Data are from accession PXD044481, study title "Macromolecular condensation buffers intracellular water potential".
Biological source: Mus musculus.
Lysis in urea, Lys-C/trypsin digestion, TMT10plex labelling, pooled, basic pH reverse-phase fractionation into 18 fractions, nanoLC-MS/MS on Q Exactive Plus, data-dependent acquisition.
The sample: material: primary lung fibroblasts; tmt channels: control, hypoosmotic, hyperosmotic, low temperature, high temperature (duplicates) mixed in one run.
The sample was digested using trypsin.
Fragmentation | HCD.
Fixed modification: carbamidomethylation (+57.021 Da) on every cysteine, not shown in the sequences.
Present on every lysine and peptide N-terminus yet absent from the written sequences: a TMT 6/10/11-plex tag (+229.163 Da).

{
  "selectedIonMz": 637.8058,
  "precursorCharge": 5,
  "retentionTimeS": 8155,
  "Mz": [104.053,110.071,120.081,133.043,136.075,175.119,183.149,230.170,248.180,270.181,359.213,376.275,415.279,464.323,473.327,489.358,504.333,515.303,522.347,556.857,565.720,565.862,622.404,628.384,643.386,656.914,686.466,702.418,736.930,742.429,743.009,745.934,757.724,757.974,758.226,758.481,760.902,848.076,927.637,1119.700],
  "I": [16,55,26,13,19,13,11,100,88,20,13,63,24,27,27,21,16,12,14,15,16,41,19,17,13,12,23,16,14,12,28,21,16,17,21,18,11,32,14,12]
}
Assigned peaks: y1 +K 376.28; y2 +P 473.33; y4 +PK 927.64; y4²⁺ 464.32; y6²⁺ +SK 686.47; y7²⁺ +I 743.01; y9²⁺ +PI 848.08; y9³⁺ 565.72; b3²⁺ +IKE 415.28; b5²⁺ +LT 522.35; b6²⁺ +S 565.86; b7²⁺ +I 622.40; b8²⁺ +C 702.42; b9²⁺ +S 745.93; b6-H2O²⁺ 556.86; b9-H2O²⁺ 736.93; imm. C(cam) 133.04; cleaved tag 230.17
Rank 1: IKELTSICSPIISKPKPK
Conf.: very high
Could also be: n/a
Mods: only the fixed ones; Share of listed intensity explained: 53%; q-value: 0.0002; Protein's organism: Mus musculus; Order not fixed by the main ion series: I1-E3, L4-T5, P10-I11, S13-K14, P15-K16